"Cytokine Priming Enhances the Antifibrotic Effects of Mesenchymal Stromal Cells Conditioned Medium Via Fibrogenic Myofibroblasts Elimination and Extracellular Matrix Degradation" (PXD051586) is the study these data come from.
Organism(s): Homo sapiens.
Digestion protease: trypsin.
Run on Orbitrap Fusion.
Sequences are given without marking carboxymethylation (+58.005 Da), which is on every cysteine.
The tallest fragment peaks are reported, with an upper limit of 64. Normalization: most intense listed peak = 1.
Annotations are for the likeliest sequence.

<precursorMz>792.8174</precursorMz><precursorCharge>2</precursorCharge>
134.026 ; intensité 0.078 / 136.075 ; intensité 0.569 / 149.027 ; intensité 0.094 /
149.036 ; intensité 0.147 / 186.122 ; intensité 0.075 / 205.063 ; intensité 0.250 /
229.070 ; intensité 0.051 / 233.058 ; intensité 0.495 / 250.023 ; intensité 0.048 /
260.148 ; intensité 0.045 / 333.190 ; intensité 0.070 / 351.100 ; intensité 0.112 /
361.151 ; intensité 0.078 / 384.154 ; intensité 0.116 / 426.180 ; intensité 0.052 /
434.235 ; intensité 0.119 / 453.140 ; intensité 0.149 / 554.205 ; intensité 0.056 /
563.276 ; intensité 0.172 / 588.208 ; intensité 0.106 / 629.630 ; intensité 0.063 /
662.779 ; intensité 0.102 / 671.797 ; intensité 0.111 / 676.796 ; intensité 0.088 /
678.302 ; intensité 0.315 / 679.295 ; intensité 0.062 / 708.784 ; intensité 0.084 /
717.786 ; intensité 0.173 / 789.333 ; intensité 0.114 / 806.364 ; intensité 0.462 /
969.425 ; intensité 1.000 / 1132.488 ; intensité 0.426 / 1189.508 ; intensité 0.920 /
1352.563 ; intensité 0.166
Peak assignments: {"333.190": "y3", "434.235": "y4", "563.276": "y5", "678.302": "y6", "806.364": "y7", "969.425": "y8", "1132.488": "y9", "1189.508": "y10", "1352.563": "y11", "676.796": "y11(2+)", "233.058": "b2", "453.140": "b4", "789.333": "y7-NH3", "134.026": "a1", "205.063": "a2", "384.154": "internal YGY", "136.075": "imm. Y"}
Rank 1: CAYGYYQDETTGR (99%)
Elemental formula: C67H93N17O26S
Precursor error: +0.3 ppm
Cleavages seen: 9 of 12
Organism: Homo sapiens
Precursor neutral mass: 1583.620 Da
Residues whose order the peaks leave open: C1-A2, T11-R13